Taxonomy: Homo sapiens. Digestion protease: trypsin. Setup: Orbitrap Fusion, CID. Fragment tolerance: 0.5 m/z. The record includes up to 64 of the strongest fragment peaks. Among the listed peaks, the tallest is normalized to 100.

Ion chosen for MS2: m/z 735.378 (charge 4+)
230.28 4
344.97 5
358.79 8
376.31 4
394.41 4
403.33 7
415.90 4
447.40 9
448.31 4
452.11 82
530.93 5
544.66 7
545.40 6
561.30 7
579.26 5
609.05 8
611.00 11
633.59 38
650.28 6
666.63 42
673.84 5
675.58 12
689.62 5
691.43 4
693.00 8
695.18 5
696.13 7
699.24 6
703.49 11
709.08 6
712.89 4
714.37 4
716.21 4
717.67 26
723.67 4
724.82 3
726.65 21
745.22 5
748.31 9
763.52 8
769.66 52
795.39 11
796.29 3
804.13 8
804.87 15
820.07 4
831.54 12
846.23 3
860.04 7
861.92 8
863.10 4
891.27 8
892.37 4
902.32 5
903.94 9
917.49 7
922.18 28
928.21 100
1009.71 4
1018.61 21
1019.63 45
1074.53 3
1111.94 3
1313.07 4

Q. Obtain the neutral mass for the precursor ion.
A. 2937.483 Da, the result of (m/z minus 1.00728) times 4.

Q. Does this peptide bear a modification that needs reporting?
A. Yes, report a TMT 6/10/11-plex tag on the N-terminus, a TMT 6/10/11-plex tag on K1, a TMT 6/10/11-plex tag on K12 and a TMT 6/10/11-plex tag on K18.

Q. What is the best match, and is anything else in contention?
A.
- (tmt)-K(tmt)EADGEQDEEEK(tmt)DDGEAK(tmt) [confident, 99%]

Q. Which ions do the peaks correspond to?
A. 452.11 b4++; 769.66 b14+++ or b3-H2O; 666.63 b8++; 633.59 y4; 804.87 y10++; 831.54 b16+++; 675.58 y8++; 795.39 b10++ or y10-H2O++; 611.00 y7++; 447.40 y2; 748.31 y5; 358.79 b2++; 609.05 b7++; 861.92 y11++; 860.04 b11++; 376.31 y1; 448.31 y2 isotope; 394.41 b3++